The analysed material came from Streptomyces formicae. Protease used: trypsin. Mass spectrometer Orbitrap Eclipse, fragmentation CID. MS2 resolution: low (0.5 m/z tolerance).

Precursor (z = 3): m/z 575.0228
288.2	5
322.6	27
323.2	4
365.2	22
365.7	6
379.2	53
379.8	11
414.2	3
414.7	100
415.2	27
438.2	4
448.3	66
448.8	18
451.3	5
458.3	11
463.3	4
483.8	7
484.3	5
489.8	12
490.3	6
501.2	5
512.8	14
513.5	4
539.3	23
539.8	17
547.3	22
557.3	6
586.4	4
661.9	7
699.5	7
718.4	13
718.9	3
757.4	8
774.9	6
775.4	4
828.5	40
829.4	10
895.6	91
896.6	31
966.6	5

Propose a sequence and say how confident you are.
  (tmtpro)-NAGPLAPVIQGLLR (secure, 99%)

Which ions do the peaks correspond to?
y2 = 288.2, b5^2 = 379.2, b6^2 = 414.7, y8^2 = 448.3, y4 = 458.3, b7^2 = 463.3, y9^2 = 483.8, b2 = 490.3, b8^2 = 512.8, b3 = 547.3, y5 = 586.4, b11^2 = 661.9, y6 = 699.5, b12^2 = 718.4, b5 = 757.4, b13^2 = 774.9, b6 = 828.5, b6 M+1 = 829.4, y8 = 895.6, y8 M+1 = 896.6, y9 = 966.6